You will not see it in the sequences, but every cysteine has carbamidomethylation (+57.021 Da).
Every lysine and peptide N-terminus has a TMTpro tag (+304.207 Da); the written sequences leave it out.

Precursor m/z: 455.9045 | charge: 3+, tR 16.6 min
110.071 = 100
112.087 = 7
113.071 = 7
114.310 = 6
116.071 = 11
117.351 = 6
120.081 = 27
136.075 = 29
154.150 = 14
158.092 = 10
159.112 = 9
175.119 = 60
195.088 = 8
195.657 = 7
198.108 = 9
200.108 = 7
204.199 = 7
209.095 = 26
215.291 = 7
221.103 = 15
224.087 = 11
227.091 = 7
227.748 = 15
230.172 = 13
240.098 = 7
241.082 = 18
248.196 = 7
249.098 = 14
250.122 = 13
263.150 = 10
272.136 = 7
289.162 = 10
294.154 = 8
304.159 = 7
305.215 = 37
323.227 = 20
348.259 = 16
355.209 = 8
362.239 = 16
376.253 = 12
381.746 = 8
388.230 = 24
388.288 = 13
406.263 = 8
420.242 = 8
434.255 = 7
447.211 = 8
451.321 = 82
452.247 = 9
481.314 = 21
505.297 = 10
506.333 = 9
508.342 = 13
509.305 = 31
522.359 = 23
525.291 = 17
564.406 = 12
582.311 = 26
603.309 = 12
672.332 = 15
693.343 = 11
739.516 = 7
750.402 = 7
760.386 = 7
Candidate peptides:
1. GFM[Oxidation]QGHVNR	firm, 99%
Formula: C52[13C]7H93N17[15N]2O16S; Calculated monoisotopic mass: 1364.6944 Da; Error: -2.0 ppm; Intensity explained: 42%; Cleavages seen: 7 of 8; Source protein: ATP-dependent DNA/RNA helicase DHX36 (DHX36, Q9H2U1); Organism: Homo sapiens; Neutral mass: 1364.692 Da; Residues whose order the peaks leave open: M3-Q4
Identified fragments: 110.071 (imm H), 112.087 (imm R-17), 120.081 (imm F), 158.092 (y1-17), 175.119 (y1), 263.150 (y4^2+), 272.136 (y2-17), 289.162 (y2), 294.154 (int GHV), 305.215 (intact tag), 362.239 (b1), 388.230 (y3), 481.314 (a2), 509.305 (b2), 525.291 (y4), 582.311 (y5), 693.343 (y6-17)

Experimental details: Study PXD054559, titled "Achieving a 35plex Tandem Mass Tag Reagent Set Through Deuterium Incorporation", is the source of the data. The sample is from Homo sapiens. Experimental condition: material: cells. Peptides were produced with trypsin as the protease. The peptide ions were fragmented by HCD.